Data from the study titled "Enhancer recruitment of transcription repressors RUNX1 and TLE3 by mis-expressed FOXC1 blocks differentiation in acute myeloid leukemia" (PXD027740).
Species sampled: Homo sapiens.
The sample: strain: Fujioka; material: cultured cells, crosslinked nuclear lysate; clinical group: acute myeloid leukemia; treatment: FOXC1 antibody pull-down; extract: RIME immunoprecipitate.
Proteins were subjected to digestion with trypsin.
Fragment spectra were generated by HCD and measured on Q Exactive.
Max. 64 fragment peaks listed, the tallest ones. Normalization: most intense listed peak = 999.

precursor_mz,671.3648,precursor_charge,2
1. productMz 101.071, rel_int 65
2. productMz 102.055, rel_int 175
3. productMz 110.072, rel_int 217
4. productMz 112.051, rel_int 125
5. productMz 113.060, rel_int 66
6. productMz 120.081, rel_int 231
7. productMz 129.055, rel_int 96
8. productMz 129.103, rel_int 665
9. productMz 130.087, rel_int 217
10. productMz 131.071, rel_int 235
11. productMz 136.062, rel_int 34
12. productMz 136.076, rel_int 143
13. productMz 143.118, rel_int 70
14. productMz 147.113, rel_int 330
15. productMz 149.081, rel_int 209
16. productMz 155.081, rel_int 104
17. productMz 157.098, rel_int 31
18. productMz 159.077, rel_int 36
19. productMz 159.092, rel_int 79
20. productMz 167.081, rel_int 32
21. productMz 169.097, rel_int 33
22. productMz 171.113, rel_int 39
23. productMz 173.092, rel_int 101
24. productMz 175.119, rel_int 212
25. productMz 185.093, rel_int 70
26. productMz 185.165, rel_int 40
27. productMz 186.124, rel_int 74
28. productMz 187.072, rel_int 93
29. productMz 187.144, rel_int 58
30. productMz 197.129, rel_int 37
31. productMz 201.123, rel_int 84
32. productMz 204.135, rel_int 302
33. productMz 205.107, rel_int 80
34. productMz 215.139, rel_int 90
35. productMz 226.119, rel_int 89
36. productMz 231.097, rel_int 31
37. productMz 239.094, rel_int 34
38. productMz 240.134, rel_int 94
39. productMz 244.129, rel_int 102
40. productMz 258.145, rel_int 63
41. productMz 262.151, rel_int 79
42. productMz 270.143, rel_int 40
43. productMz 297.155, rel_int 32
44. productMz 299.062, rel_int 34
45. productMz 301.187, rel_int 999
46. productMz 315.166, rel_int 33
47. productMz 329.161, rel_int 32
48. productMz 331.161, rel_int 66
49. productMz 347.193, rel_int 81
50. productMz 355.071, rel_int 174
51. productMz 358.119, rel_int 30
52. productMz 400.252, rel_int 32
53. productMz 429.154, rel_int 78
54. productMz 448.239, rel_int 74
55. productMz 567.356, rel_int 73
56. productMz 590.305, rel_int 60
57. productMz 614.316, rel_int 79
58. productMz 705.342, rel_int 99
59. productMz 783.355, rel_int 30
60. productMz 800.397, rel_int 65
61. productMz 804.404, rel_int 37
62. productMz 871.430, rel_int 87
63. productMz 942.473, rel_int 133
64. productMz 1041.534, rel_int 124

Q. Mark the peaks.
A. 129.103 y_1-H2O | 130.087 y_1-NH3 | 147.113 y_1 | 159.092 W immonium | 186.124 y_2-H2O | 204.135 y_2 | 226.119 b_2-H2O | 244.129 b_2 | 301.187 y_3 | 329.161 internal-WAA | 331.161 b_3 | 400.252 y_4 | 614.316 b_6 | 800.397 b_7 | 871.430 b_8 | 942.473 b_9 | 1041.534 b_10

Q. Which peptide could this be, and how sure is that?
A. {"KDSPSVWAAVPGK": "99%"}